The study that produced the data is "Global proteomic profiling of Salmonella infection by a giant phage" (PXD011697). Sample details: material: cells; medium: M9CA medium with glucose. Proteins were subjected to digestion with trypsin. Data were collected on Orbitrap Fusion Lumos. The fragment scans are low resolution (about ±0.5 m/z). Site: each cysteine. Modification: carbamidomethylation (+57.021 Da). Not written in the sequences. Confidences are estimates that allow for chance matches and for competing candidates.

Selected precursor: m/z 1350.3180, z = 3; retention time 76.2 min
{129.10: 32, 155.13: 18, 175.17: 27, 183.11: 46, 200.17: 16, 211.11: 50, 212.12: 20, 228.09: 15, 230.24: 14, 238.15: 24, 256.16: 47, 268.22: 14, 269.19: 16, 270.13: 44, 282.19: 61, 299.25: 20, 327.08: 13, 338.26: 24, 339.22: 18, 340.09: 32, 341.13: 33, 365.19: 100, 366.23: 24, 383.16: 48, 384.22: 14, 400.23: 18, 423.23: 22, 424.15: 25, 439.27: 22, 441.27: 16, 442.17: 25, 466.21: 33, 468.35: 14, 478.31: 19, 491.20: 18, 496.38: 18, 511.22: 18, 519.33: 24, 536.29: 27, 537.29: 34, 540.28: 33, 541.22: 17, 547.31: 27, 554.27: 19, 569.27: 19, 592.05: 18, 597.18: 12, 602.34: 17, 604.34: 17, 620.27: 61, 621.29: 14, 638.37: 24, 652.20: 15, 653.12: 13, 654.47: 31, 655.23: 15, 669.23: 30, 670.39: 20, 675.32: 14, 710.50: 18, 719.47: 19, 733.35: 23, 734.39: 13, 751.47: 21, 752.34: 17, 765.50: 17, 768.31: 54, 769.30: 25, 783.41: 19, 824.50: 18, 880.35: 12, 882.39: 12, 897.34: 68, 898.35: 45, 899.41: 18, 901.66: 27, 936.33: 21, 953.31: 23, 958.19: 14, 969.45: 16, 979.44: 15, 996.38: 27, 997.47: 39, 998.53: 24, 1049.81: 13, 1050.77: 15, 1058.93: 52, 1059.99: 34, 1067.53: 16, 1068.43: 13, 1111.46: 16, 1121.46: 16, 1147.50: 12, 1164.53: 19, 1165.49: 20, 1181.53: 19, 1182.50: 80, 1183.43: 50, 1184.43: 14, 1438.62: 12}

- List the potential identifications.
  - KTPGNATIDVNAPGTPLATLPGDATSYEDNAVENNTTYR, 0.99

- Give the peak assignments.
  175.17 [y1+] | 338.26 [y2+] | 439.27 [y3+] | 540.28 [y4+] | 768.31 [y6+] | 897.34 [y7+] | 996.38 [y8+] | 1067.53 [y9+] | 1181.53 [y10+] | 1058.93 [y19++] | 230.24 [b2+] | 327.08 [b3+] | 569.27 [b6+] | 783.41 [b8+] | 997.47 [b10+] | 1111.46 [b11+] | 1182.50 [b12+] | 719.47 [b15++] | 824.50 [b17++] | 1165.49 [b12-NH3+] | 969.45 [a10+] | 880.35 [b9-H2O+ or y7-NH3+] | 979.44 [b10-H2O+ or y8-NH3+] | 1164.53 [b12-H2O+ or y10-NH3+] | 769.30 [y6+ M+1] | 998.53 [b10+ M+1] | 1068.43 [y9+ M+1] | 1183.43 [b12+ M+1]